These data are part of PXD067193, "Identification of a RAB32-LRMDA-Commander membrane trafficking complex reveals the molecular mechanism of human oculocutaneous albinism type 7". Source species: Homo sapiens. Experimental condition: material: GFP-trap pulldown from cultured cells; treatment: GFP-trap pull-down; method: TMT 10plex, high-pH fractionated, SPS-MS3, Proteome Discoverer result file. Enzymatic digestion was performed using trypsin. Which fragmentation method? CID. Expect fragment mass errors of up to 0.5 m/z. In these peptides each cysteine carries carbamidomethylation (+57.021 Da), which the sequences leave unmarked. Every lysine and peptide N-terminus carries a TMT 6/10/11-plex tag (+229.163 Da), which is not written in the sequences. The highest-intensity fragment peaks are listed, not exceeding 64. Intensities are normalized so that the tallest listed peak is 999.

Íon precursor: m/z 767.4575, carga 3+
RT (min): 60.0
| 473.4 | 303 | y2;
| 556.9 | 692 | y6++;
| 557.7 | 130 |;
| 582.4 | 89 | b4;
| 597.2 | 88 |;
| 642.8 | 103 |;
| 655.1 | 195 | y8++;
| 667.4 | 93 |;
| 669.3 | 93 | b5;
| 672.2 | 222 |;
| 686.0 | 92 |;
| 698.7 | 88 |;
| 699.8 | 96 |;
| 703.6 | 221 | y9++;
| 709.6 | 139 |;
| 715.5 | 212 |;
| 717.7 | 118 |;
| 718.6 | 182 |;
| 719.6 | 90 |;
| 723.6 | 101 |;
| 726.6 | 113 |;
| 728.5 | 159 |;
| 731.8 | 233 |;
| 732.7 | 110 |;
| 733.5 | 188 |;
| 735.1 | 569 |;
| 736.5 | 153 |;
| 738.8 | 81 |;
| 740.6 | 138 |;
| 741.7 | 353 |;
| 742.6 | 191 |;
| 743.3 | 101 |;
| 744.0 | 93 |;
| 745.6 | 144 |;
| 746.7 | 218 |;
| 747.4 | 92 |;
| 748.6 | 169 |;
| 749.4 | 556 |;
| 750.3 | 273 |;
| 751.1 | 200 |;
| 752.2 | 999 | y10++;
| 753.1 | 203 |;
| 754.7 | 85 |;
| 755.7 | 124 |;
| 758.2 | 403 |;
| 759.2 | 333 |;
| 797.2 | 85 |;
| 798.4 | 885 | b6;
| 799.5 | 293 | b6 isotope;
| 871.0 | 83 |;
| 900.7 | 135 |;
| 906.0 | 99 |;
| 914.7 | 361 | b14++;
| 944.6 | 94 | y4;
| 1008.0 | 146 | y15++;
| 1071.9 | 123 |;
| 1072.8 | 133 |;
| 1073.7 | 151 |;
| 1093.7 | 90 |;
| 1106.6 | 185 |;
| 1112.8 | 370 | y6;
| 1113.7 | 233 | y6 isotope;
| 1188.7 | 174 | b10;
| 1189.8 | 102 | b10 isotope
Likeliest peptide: GPPTSEPPPVPANKPK - almost certain
Modified residues: only the fixed ones; Mass error: -0.1 ppm; Explained intensity: 39%; Bond coverage: 9 of 15; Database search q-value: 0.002; From protein: SH3 domain-binding protein 2 (SH3BP2, P78314); Residues: 343-358; Species: Homo sapiens; Neutral mass: 2299.351 Da; Order taken from the database: P2-T4, P9-V10, P11-A12, N13-K14, P15-K16